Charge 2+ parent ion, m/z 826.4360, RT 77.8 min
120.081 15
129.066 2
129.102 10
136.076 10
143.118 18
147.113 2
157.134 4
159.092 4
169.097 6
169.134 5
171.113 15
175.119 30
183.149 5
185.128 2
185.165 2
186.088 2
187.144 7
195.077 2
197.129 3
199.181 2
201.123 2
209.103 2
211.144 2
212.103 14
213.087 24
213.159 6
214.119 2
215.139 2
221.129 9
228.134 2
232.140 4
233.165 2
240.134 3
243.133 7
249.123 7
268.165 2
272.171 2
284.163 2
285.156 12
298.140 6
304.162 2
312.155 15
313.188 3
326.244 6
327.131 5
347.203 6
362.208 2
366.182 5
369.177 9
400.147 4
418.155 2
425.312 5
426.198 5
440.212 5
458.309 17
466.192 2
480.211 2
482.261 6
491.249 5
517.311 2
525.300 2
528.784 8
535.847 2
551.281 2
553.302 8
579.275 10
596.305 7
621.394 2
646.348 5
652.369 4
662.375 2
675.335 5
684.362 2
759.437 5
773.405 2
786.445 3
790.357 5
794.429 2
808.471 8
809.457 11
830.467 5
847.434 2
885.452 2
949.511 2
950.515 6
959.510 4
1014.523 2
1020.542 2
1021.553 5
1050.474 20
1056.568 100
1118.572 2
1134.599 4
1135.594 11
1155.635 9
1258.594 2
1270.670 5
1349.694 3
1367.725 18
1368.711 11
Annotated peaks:
143.118 → a_2
157.134 → internal AL-28
169.134 → internal VP-28
171.113 → b_2
175.119 → y_1
185.128 → internal AL
197.129 → internal VP
212.103 → internal NP
213.087 → internal PD
215.139 → internal LE-28
228.134 → internal IN
243.133 → internal LE
285.156 → b_3
298.140 → internal PEA
312.155 → internal PDV
327.131 → internal NPD
347.203 → y_3
426.198 → internal NPDV
440.212 → internal INPD
480.211 → b_5-17
517.311 → y_5
528.784 → y_10^2
579.275 → b_6-17
596.305 → b_6
646.348 → y_6
684.362 → y_13^2
759.437 → y_7
830.467 → y_8
959.510 → y_9
1056.568 → y_10
1155.635 → y_11
1270.670 → y_12
1349.694 → y_13-18
1367.725 → y_13
Peptide candidates:
- GINPDVPEALEAVATR [very high, 99%]
Mods: none
Molecular formula: C71H118N20O25
Mass error: -0.2 ppm
Bonds covered: 12 of 15
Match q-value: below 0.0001
From protein: non-specific serine/threonine protein kinase (MXAN_3099, Q1D7S1)
Residues: 261-276
Measured neutral mass: 1650.857 Da
Residues whose order the peaks leave open: G1-I2, A12-V13, A14-T15
Probably mixed in: TFLEIPYDELEER [z=2] - b_2 249.123, y_2 304.162, b_3 362.208, b_4 491.249, y_5 675.335, y_6 790.357, y_8 1050.474

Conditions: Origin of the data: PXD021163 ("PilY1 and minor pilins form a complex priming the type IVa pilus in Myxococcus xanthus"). Origin (species): Myxococcus xanthus DK 1622. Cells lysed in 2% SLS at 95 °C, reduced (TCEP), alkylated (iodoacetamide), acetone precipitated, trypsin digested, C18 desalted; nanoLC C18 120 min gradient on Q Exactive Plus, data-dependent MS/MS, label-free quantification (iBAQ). Experimental condition: strain: DK1622 derivative. Proteins were cut into peptides with trypsin.